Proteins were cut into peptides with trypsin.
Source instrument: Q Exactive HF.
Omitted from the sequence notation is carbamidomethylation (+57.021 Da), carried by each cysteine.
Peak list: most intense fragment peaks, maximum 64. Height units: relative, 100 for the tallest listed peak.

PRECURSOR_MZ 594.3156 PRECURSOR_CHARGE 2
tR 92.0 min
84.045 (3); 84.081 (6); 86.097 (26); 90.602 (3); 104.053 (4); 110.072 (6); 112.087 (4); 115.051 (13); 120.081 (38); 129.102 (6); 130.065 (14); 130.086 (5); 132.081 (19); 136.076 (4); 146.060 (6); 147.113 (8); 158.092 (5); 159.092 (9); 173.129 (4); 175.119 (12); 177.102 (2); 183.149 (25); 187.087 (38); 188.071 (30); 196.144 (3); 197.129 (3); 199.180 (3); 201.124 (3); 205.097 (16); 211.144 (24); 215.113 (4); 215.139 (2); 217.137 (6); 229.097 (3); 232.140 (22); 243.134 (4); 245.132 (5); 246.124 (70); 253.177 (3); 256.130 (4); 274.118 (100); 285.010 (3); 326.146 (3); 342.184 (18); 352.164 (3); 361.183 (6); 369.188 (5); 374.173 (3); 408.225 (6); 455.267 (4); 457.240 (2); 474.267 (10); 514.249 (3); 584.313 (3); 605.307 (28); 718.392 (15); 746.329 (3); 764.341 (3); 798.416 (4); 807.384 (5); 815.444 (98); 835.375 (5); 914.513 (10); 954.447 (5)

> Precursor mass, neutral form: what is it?
1186.617 Da, which is the difference m/z − 1.00728 multiplied by 2.

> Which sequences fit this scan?
SWVPLMIEGR - high

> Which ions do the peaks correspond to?
274.118: b2
815.444: y7
246.124: a2
605.307: y5
86.097: L/I immonium
183.149: int. PL-CO
211.144: int. PL
232.140: y2
342.184: int. PLM
718.392: y6
175.119: y1
474.267: y4
914.513: y8
159.092: W immonium
217.137: int. LM-CO
408.225: y7^2
361.183: y3
158.092: y1-NH3
245.132: int. LM
798.416: y7-NH3
112.087: R-NH3 immonium
455.267: int. PLMI
215.113: y2-NH3
104.053: M immonium
243.134: int. IE
584.313: int. PLMIE
197.129: int. VP
84.045: E-H2O immonium
374.173: int. MIE
215.139: int. IE-CO
457.240: y4-NH3